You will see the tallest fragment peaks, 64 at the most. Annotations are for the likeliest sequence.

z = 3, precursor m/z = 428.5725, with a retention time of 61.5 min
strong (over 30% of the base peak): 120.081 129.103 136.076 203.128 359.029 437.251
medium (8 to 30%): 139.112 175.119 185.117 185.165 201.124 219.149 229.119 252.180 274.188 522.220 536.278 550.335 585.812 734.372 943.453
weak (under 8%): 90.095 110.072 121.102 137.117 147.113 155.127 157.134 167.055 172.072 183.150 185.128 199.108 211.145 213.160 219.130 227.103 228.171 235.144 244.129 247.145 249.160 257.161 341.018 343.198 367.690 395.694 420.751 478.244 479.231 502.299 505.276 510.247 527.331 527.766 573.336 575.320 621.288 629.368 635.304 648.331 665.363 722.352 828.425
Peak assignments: 175.119 is y1 +R, 274.188 is y2 +V, 437.251 is y3 +Y, 219.130 is y3++, 550.335 is y4 +L, 665.363 is y5 +D, 828.425 is y6 +Y, 943.453 is y7 +D, 536.278 is y8++ +K, 585.812 is y9++ +V, 213.160 is b2 +IV, 734.372 is b6, 367.690 is b6++, 257.161 is y2-NH3, 648.331 is y5-NH3, 527.766 is y8-NH3++, 185.165 is a2, 201.124 is internal DL-CO, 228.171 is internal VK, 229.119 is internal DL, 244.129 is internal KD, 343.198 is internal VKD, 522.220 is internal KDYD, 136.076 is imm Y
ID: IVKDYDLYVR [99%]
Modifications: none
Monoisotopic mass: 1282.6921 Da
Mass error: +2.7 ppm
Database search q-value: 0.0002
Taxon: Drosophila melanogaster
Measured neutral mass: 1282.696 Da
Residues whose order the peaks leave open: none

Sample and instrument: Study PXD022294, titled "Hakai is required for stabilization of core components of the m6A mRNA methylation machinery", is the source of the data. The sample was prepared from Drosophila melanogaster. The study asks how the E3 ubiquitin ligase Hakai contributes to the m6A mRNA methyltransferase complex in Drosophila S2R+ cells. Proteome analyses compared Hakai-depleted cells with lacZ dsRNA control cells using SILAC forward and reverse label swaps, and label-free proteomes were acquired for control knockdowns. The sample: strain: S2R+; material: cells; silac mix: Hakai knockdown (heavy) vs lacZ control knockdown (light), forward. The sample was digested using trypsin. Measured on Q Exactive Plus (HCD).